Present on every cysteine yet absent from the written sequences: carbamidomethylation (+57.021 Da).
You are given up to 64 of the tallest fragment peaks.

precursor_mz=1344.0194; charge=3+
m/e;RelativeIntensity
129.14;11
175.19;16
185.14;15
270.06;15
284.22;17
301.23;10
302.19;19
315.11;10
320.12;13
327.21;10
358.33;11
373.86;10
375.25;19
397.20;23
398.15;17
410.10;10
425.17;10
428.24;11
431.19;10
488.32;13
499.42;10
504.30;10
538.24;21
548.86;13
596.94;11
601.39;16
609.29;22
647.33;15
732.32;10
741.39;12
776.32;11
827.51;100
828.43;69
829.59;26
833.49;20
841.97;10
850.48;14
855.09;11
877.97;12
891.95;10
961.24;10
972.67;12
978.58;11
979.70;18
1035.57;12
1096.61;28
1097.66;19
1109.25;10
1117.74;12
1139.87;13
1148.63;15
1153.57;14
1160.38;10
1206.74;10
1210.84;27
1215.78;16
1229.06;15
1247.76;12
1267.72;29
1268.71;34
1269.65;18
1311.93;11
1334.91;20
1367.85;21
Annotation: {"175.19": "y1", "375.25": "y3", "488.32": "y4", "601.39": "y5", "301.23": "y5++", "827.51": "y7", "1096.61": "y10", "548.86": "y10++", "1267.72": "y13", "538.24": "b5", "609.29": "b6", "850.48": "b8", "978.58": "b9", "1035.57": "b10", "1148.63": "b11", "1247.76": "b12", "1153.57": "y11 or b22-H2O++", "828.43": "y7 isotope"}
Assignment: SAIHEALQQGLVTEDM[+15.9949]PGELTSGVALVGGGPGDPELITVR (very likely, 90%)
Mods: oxidation on M16; Formula: C173H285N47O61S; Monoisotopic mass: 4029.0365 Da; Taxon: Mycolicibacterium smegmatis; Neutral mass: 4029.036 Da; Stretches of unproven order: S1-E5, L7-Q8, T13-V27, P31-D33, P34-E35, T38-V39

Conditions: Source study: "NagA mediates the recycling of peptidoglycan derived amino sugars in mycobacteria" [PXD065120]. Sample origin: Mycolicibacterium smegmatis. The sample: material: whole cells; medium: Middlebrook 7H9; time: mid-exponential phase (OD600 0.8); genotype: wild type. The peptides come from proteins digested with trypsin. What were the spectra measured on? Orbitrap Fusion. Fragment tolerance: 0.5 m/z.